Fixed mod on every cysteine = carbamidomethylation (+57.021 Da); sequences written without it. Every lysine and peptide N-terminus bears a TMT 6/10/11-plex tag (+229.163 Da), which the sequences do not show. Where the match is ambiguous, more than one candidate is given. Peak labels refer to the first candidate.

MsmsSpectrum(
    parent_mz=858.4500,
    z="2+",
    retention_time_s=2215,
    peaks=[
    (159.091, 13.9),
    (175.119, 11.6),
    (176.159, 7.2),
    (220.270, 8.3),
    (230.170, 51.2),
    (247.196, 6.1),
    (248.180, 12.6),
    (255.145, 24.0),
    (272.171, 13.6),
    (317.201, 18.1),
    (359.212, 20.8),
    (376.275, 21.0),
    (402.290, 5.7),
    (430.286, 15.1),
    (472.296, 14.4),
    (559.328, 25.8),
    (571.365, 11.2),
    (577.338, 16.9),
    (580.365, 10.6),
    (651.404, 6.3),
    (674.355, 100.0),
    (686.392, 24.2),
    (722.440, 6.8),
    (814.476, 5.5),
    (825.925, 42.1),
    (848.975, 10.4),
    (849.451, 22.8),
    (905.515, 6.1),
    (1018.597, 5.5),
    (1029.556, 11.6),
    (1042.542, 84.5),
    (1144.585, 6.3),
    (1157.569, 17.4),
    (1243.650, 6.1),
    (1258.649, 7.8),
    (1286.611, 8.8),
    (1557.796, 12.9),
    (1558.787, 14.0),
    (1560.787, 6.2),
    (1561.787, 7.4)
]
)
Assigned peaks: 175.119 -> y1; 272.171 -> y2; 1042.542 -> y11; 1157.569 -> y12; 1286.611 -> y13; 317.201 -> b1; 430.286 -> b2; 559.328 -> b3; 674.355 -> b4; 1258.649 -> b12; 255.145 -> y2-17; 402.290 -> a2; 849.451 -> precursor-18^2; 159.091 -> imm W; 230.170 -> tag ion
Peptide call: SLEN[Deamidated]GAGSIAAGWPR (prob. 0.99)
Modifications: deamidation on N4; Formula: C72[13C]4H119N20[15N]O24; Error: +0.8 ppm; Cleavages seen: 7 of 14; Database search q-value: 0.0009; Measured neutral mass: 1714.885 Da

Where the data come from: The biological material was derived from Oceanidesulfovibrio marinus. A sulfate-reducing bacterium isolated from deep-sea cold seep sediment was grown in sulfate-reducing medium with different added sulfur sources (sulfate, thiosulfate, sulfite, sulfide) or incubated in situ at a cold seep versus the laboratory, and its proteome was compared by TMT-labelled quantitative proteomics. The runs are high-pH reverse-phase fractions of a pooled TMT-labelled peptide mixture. Enzyme: trypsin. Instrument: Q Exactive Plus; fragmentation: HCD.